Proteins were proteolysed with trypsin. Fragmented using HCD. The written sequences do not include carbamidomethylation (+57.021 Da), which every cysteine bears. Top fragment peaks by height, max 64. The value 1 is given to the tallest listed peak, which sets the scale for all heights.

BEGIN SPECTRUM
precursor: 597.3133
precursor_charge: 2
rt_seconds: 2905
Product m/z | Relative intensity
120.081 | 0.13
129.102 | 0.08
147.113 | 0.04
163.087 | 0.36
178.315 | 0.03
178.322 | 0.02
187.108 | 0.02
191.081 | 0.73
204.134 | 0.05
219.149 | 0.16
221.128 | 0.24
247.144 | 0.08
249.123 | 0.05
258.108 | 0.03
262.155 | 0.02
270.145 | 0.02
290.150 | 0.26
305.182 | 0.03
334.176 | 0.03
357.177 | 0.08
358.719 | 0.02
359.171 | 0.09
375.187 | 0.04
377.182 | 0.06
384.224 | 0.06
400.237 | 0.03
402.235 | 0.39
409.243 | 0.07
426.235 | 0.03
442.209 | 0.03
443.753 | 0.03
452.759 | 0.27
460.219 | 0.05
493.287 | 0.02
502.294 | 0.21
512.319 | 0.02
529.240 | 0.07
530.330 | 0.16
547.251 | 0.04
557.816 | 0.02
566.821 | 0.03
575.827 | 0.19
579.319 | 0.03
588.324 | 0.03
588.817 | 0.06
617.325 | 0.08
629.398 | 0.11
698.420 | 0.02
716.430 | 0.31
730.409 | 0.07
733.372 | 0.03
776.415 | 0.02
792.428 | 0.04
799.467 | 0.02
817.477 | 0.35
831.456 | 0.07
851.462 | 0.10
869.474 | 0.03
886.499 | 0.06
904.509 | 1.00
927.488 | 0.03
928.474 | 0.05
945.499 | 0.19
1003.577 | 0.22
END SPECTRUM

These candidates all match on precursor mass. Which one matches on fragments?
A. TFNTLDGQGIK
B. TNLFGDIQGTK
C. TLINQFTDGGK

Answer: A (TFNTLDGQGIK). How many b and y ions match? 7 for A, 2 for B and 2 for C.

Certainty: 98%
Fragment annotation: 120.08 F immonium; 129.10 y1-H2O; 147.11 y1; 221.13 a2; 249.12 b2; 502.29 y5; 617.33 y6; 730.41 y7; 831.46 y8; 927.49 y9-H2O; 928.47 y9-NH3; 945.50 y9